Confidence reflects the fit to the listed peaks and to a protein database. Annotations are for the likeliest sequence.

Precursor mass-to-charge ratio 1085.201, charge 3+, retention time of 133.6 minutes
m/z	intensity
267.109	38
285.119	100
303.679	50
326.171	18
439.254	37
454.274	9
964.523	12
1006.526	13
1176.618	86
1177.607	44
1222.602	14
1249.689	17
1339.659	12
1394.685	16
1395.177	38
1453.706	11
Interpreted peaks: 285.119 (b3-H2O), 326.171 (internal-PID), 439.254 (internal-PIDL), 454.274 (y4), 964.523 (y8), 1176.618 (y10), 1339.659 (y11), 1394.685 (y24 2+), 1395.177 (y24 2+ iso1), 1453.706 (y12)
Proposed sequence: NSTYPIDLIVSHMSEINYPDFSYLLGHK
Certainty: weak, 60%
Alternative assignments: n/a
Observed mass: 3252.581 Da

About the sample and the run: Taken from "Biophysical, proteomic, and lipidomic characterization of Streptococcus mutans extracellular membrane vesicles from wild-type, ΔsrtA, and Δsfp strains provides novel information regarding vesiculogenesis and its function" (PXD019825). The specimen is from Streptococcus mutans serotype C. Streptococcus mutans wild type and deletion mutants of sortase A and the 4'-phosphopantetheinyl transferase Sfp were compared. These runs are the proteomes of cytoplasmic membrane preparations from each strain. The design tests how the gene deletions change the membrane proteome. Sample conditions: material: cytoplasmic membrane; medium: Terleckyj defined medium; genotype: wild type. Digest: trypsin. Analysis was carried out on Q Exactive HF.